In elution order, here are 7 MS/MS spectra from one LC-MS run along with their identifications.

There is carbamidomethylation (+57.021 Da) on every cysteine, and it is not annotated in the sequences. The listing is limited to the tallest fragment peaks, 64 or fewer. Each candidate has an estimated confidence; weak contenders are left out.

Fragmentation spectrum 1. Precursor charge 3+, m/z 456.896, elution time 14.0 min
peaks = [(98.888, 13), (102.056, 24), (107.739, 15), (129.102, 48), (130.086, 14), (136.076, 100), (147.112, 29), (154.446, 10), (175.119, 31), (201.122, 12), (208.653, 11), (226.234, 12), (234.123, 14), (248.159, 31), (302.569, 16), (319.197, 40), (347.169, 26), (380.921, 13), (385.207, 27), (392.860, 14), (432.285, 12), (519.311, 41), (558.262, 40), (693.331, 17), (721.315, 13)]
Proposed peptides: {"SARENYESIATK": "99%"}
Modified residues: none | Elemental formula: C57H93N17O22 | Theoretical neutral mass: 1367.6681 Da | Backbone bonds with an ion: 5 of 11 | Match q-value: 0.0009 | Species: Aspergillus brasiliensis
Assignments: 102.056 -> imm. E; 129.102 -> y1-H2O; 130.086 -> y1-NH3; 136.076 -> imm. Y; 147.112 -> y1; 201.122 -> int(SI); 248.159 -> y2; 319.197 -> y3; 519.311 -> y5; 558.262 -> b5

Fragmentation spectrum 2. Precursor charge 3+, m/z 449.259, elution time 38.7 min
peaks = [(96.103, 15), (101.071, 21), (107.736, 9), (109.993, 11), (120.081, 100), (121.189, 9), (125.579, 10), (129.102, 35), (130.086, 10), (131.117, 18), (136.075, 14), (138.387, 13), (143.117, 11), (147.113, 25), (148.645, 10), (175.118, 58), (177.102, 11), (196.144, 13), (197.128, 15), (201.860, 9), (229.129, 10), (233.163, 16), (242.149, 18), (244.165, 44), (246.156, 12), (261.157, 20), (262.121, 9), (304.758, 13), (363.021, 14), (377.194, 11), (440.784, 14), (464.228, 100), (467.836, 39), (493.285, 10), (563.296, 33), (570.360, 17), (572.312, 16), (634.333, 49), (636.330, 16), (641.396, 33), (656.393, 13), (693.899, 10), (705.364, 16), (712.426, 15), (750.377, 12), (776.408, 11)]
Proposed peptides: {"KSILQAAAVSMAR": "99%"}
Modified residues: none | Elemental formula: C57H104N18O17S | Theoretical neutral mass: 1344.7548 Da | Backbone bonds with an ion: 8 of 12 | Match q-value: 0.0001 | Species: Aspergillus brasiliensis
Assignments: 101.071 -> imm. Q; 175.118 -> y1; 229.129 -> y2-NH3; 242.149 -> int(AAV); 246.156 -> y2; 377.194 -> y3; 464.228 -> y4; 563.296 -> y5; 570.360 -> b5; 634.333 -> y6; 641.396 -> b6; 705.364 -> y7; 776.408 -> y8

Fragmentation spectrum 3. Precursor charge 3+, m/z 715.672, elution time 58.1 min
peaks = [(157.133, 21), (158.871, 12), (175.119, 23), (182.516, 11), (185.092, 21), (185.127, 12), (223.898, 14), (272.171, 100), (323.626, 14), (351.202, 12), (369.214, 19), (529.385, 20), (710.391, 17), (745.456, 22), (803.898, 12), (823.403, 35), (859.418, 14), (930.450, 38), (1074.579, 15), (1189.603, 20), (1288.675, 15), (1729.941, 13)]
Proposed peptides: {"SPDEAPMEVDDDVTDLKLR": "90%"}
Modified residues: none | Elemental formula: C89H145N23O36S | Theoretical neutral mass: 2143.9943 Da | Backbone bonds with an ion: 8 of 18 | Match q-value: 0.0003 | Species: Aspergillus brasiliensis
Assignments: 175.119 -> y1; 185.092 -> b2; 529.385 -> y4; 745.456 -> y6; 823.403 -> y14^2; 1074.579 -> y9; 1189.603 -> y10; 1288.675 -> y11

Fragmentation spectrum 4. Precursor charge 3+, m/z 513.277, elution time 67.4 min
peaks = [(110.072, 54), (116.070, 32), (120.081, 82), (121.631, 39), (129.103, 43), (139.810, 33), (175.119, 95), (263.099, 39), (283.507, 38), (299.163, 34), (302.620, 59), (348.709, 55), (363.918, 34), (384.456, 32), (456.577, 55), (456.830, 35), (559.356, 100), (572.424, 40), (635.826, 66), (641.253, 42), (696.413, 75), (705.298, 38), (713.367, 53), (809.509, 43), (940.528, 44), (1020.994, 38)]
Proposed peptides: {"IGPSDQMLHALLSR": "90%"}
Modified residues: none | Elemental formula: C66H112N20O20S | Theoretical neutral mass: 1536.8082 Da | Backbone bonds with an ion: 6 of 13 | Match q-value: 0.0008 | Species: Aspergillus brasiliensis
Assignments: 110.072 -> imm. H; 175.119 -> y1; 348.709 -> y6^2; 559.356 -> y5; 635.826 -> y11^2; 696.413 -> y6; 809.509 -> y7; 940.528 -> y8

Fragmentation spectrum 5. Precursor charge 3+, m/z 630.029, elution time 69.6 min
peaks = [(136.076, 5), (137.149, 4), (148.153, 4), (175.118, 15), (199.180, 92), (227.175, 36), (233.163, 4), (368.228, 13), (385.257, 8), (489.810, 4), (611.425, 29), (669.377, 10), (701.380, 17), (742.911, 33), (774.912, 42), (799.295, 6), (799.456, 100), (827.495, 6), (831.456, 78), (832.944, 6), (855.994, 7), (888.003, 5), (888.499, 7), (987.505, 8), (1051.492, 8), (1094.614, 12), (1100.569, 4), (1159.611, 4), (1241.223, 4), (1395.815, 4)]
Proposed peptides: {"LIIFSRPM[Oxidation]STDLLPIR": "99%"}
Modified residues: oxidation on M8 | Elemental formula: C86H146N22O23S | Theoretical neutral mass: 1887.0652 Da | Backbone bonds with an ion: 8 of 15 | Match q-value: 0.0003 | Species: Aspergillus brasiliensis
Assignments: 175.118 -> y1; 199.180 -> a2; 227.175 -> b2; 368.228 -> y3-NH3; 385.257 -> y3; 611.425 -> y5; 669.377 -> y12-CH4SO^2; 701.380 -> y12^2; 742.911 -> y13-CH4SO^2; 774.912 -> y13^2; 799.456 -> y14-CH4SO^2; 827.495 -> y7; 831.456 -> y14^2; 855.994 -> y15-CH4SO^2; 888.003 -> y15^2; 888.499 -> y15^2 M+1; 1094.614 -> y10-CH4SO

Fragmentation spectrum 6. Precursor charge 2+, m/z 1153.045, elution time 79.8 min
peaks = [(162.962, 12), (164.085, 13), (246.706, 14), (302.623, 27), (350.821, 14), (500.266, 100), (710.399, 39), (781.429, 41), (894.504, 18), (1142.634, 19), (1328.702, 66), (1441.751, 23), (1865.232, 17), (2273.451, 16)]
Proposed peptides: {"TNCADNTSLGEFTLAPIPPMR": "90%"}
Modified residues: only the fixed ones | Elemental formula: C98H157N27O33S2 | Theoretical neutral mass: 2304.0879 Da | Backbone bonds with an ion: 5 of 20 | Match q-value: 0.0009 | Species: Aspergillus brasiliensis
Assignments: 500.266 -> y4; 710.399 -> y6; 781.429 -> y7; 1142.634 -> y10; 1328.702 -> y12

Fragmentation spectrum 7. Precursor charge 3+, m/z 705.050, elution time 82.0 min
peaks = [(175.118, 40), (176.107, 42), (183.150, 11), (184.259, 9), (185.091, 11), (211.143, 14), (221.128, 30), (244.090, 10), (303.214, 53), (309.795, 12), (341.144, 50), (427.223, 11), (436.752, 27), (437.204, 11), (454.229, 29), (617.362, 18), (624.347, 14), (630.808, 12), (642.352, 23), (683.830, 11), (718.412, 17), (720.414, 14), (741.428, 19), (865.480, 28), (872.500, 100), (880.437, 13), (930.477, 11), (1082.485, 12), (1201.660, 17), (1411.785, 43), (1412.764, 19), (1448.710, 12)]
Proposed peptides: {"FTPDQLPLSELPMLLDKR": "90%"}
Modified residues: none | Elemental formula: C96H157N23O28S | Theoretical neutral mass: 2112.1289 Da | Backbone bonds with an ion: 5 of 17 | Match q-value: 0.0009 | Species: Aspergillus brasiliensis
Assignments: 175.118 -> y1; 183.150 -> int(LP-CO); 211.143 -> int(LP); 221.128 -> a2; 244.090 -> int(DQ); 303.214 -> y2; 341.144 -> int(PDQ); 436.752 -> y7^2; 454.229 -> int(PDQL); 872.500 -> y7; 1201.660 -> y10; 1411.785 -> y12

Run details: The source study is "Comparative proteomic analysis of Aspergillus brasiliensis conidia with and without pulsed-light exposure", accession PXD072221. The sample analysed here came from Aspergillus brasiliensis CBS 101740. The sample: strain: CBS 101740; material: conidia; treatment: untreated control; dose: 0 J/cm2. Enzyme used for proteolysis: trypsin. The instrument in this experiment was Q Exactive HF.